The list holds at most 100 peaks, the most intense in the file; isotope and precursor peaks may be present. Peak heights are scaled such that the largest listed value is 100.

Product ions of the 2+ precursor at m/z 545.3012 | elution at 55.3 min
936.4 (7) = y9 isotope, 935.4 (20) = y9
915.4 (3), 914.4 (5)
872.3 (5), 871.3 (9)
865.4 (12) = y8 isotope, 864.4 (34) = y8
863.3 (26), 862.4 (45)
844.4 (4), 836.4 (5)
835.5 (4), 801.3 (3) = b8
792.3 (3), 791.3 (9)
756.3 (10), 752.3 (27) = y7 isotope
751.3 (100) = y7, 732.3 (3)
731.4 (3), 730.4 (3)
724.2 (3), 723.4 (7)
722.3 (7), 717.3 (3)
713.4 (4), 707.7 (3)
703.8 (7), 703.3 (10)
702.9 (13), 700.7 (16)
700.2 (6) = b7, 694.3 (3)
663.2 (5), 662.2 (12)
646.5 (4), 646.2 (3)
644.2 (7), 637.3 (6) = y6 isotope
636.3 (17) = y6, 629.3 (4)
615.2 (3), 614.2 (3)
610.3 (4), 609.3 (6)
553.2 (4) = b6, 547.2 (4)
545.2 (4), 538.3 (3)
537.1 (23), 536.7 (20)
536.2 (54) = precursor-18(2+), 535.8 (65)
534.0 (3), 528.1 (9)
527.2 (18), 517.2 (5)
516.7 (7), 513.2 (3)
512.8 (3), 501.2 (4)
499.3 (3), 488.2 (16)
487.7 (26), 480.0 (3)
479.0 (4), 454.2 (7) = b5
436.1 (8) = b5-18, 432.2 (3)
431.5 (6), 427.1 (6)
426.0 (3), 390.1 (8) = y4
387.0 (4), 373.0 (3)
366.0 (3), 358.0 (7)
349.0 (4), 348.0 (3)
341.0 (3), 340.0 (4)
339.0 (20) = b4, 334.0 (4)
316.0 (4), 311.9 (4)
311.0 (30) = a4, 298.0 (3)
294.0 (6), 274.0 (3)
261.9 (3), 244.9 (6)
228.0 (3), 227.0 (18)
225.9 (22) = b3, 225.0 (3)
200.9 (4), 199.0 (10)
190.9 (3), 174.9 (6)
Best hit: GPAIDVFTAAK - 99%
Chemical formula: C50H80N12O15 | Error: +1.1 ppm | Bonds covered: 7 of 10 | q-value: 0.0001

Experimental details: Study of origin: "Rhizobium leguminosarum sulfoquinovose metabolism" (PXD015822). The sample was taken from Rhizobium cf. leguminosarum. Conditions of this sample: material: whole cell lysate; treatment: sulfoquinovose. The digest was prepared with trypsin. Mass spectrometer LTQ Orbitrap Elite, fragmentation CID. Fragment m/z values are accurate only to about 0.5.